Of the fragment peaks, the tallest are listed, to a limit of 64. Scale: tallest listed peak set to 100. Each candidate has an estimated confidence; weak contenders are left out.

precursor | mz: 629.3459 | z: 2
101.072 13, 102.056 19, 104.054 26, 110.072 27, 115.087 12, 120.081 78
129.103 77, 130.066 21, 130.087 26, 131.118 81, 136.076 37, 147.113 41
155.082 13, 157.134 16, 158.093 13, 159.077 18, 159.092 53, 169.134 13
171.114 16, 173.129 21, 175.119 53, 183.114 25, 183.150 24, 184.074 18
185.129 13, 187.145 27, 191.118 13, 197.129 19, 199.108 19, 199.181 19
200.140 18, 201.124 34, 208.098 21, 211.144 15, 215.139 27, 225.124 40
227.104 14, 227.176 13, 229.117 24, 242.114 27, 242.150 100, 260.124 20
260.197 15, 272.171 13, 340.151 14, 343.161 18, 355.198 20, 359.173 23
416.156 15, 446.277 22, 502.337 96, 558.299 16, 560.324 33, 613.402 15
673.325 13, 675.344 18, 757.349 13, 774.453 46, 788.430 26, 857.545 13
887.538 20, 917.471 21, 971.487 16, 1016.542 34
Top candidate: IQVELDNWLK
Assignment confidence: confident
Modified residues: none
Theoretical neutral mass: 1256.6765 Da
Precursor mass error: +0.6 ppm
Matched intensity: 33%
Bond coverage: 8 of 9
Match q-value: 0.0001
Protein match: MKT1 protein (NCU03662, Q1K6P6)
Taxon: Neurospora crassa
What each peak is: imm(Q) at 101.072, imm(E) at 102.056, y1-H2O at 129.103, y1-NH3 at 130.087, y1 at 147.113, imm(W) at 159.092, b2-NH3 at 225.124, b2 at 242.150, y2 at 260.197, int. LDN at 343.161, int. DNW at 416.156, y3 at 446.277, y4 at 560.324, y5 at 675.344, y6 at 788.430, y7 at 917.471, y8 at 1016.542

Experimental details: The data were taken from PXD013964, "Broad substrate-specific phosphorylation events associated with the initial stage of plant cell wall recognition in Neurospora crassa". Sample origin: Neurospora crassa. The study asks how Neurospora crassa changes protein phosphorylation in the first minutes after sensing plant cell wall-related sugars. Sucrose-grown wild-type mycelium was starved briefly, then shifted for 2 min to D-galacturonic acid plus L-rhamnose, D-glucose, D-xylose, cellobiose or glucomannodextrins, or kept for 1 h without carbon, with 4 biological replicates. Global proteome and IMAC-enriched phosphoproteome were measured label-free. Sample conditions: strain: FGSC 2489; genotype: wild type; medium: Vogel's salts, pre-grown on 2% sucrose; treatment: D-galacturonic acid + L-rhamnose; dose: 1 mM each; time: 2 minute. The peptides come from proteins digested with trypsin. These spectra were measured on Q Exactive.